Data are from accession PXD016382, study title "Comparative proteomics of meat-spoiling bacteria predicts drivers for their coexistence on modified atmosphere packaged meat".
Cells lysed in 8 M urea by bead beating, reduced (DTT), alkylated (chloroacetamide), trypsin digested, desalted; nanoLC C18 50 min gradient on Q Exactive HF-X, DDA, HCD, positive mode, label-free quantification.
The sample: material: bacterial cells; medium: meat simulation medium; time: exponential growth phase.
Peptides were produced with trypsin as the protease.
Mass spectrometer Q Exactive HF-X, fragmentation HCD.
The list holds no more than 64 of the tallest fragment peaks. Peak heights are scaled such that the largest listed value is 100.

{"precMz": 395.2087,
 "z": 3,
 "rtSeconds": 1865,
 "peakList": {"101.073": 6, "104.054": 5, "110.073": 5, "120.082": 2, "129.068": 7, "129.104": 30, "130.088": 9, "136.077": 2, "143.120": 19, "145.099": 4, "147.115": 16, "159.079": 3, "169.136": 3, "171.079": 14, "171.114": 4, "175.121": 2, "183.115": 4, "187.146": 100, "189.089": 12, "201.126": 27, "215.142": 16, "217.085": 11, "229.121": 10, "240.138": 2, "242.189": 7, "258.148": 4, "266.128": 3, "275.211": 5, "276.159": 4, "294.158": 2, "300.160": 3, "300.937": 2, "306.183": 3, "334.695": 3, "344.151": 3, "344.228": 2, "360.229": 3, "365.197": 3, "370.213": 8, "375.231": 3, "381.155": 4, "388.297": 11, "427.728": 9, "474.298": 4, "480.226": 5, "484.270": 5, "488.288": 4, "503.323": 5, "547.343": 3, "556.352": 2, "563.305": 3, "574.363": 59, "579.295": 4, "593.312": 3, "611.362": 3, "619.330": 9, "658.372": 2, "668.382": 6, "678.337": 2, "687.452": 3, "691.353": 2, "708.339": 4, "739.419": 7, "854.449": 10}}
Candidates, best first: {"TDLDAGHVVEK": "99%"}
Modified residues: none
Formula: C50H82N14O19
Calculated mass: 1182.5881 Da
Matched intensity: 31%
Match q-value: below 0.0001
From protein: Methionyl-tRNA formyltransferase (fmt, A0AB35FYJ5)
Location: 258-268
Species: Leuconostoc gelidum
Precursor neutral mass: 1182.604 Da
Ions assigned: immonium H at 110.073, y1-H2O at 129.104, y1-NH3 at 130.088, y1 at 147.115, a2 at 189.089, b2 at 217.085, y2-H2O at 258.148, internal AGH at 266.128, y2 at 276.159, internal GHV at 294.158, internal LDA at 300.160, y5²⁺ at 306.183, y6²⁺ at 334.695, internal DLD at 344.151, internal AGHV at 365.197, y7²⁺ at 370.213, y3 at 375.231, internal DAGH at 381.155, y8²⁺ at 427.728, y4 at 474.298, y9²⁺ at 484.270, y5 at 611.362, y6 at 668.382, y7 at 739.419, y8 at 854.449